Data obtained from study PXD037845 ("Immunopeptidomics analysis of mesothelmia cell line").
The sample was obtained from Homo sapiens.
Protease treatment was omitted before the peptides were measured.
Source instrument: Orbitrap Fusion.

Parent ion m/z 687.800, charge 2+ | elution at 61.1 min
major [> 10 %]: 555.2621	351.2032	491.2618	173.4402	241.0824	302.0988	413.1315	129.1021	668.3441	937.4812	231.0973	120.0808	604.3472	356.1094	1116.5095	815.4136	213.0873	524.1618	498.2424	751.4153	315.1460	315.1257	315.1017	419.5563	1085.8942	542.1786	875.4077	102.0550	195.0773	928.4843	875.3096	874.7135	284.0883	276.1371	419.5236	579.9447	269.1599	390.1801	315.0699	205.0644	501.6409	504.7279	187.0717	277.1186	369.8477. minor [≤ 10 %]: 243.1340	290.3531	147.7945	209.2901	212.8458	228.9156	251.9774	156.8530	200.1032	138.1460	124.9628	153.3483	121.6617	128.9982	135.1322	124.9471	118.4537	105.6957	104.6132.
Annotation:
351.20,y3 +KGF
498.24,y4 +M[Oxidation]
555.26,y5 +G
668.34,y6 +L
815.41,y7 +F
1116.51,y10 +DGE
491.26,y5-CH4SO
604.35,y6-CH4SO
751.42,y7-CH4SO
937.48,y9-CH4SO
241.08,b2-H2O
356.11,b3-H2O
413.13,b4-H2O
542.18,b5-H2O
102.06,a1
231.10,a2
284.09,internal EDG-H2O
302.10,internal EDG
390.18,internal GM[Oxidation]KG
120.08,Imm-F
Call: EEDGEFLGM[Oxidation]KGF [high, 99%]
Calculated mass: 1373.5809 Da; Intensity explained: 56%; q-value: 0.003; Precursor neutral mass: 1373.585 Da